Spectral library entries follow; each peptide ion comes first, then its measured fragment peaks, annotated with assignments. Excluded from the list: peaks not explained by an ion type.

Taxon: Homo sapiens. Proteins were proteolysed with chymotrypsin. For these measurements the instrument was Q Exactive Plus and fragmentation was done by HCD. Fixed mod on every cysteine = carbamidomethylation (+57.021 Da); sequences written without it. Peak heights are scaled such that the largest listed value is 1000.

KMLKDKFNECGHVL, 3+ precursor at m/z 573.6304
110.072|1000 (immonium H)
120.081|266 (immonium F)
132.102|85 (y1)
231.170|221 (y2)
243.112|177 (b2-NH3)
567.625|89 (prec-H2O+++)
567.953|255 (prec-NH3+++)
585.279|119 (y5)
664.820|82 (y11-H2O++)
665.323|89 (y11-H2O++ 13C)
673.830|190 (y11++)
676.325|161 (b11++)
714.325|96 (y6)
730.366|271 (y12++)
735.850|106 (b12-H2O++)
736.342|328 (b12-NH3++)
744.857|816 (b12++)
795.890|217 (y13++)
828.363|109 (y7)
Match probability: 99%

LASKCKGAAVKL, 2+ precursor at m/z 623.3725
157.133|406 (a2)
185.129|252 (b2)
216.134|338 (int. SK)
228.170|140 (int. VK)
243.170|133 (y2-NH3)
260.196|1000 (y2)
359.269|88 (y3)
493.777|103 (b10++)
531.311|497 (y10++)
557.823|620 (b11++)
558.316|324 (y11-NH3++)
560.285|151 (b5)
566.829|579 (y11++)
614.368|179 (prec-H2O++)
614.859|130 (prec-NH3++)
686.465|75 (y7)
816.432|96 (b8)
846.480|248 (y8)
859.478|84 (a9)
887.469|197 (b9)
958.543|80 (a10)
986.543|832 (b10)
1061.605|219 (y10)
Match probability: 99%

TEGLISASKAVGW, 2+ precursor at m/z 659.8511
102.055|123 (immonium E)
143.117|155 (int. GL-CO)
159.076|76 (int. SA)
159.091|79 (immonium W)
171.112|73 (int. GL)
173.128|83 (int. IS-CO)
199.180|103 (int. LI-CO)
201.123|111 (int. IS)
203.102|397 (a2)
205.097|232 (y1)
216.132|133 (int. SK)
227.175|66 (int. LI)
231.097|511 (b2)
262.118|300 (y2)
288.118|1000 (b3)
299.208|75 (int. KAV)
300.155|72 (int. EGL)
373.208|448 (a4)
374.205|102 (int. SASK)
383.193|103 (b4-H2O)
401.203|378 (b4)
496.276|78 (b5-H2O)
560.316|68 (y5)
601.328|115 (b6)
647.349|173 (y6)
718.392|119 (y7)
805.418|491 (y8)
918.499|277 (y9)
958.508|85 (b10)
1057.573|91 (b11)
1088.595|103 (y11)
Match probability: 99%

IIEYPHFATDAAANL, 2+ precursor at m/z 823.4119
102.055|70 (immonium E)
110.071|93 (immonium H)
120.081|136 (immonium F)
132.102|78 (y1)
136.075|193 (immonium Y)
143.081|85 (int. AA)
186.086|243 (int. AN)
199.180|1000 (a2)
214.118|53 (int. AAA)
227.175|505 (b2)
228.134|128 (y2-H2O)
229.118|408 (y2-NH3)
235.118|99 (int. PH)
243.133|108 (int. IE)
246.144|490 (y2)
257.125|73 (int. AAN)
258.108|104 (int. DAA)
317.181|85 (y3)
356.218|226 (b3)
519.279|80 (b4)
594.288|109 (b10++)
629.813|156 (b11++)
669.296|107 (int. PHFATD)
753.387|89 (b6)
872.459|55 (a7)
900.448|117 (b7)
971.486|126 (b8)
1110.505|55 (y11-NH3)
1187.579|167 (b10)
1258.604|322 (b11)
1329.648|311 (b12)
1400.682|233 (b13)
1515.692|167 (y14-NH3)
Match probability: 99%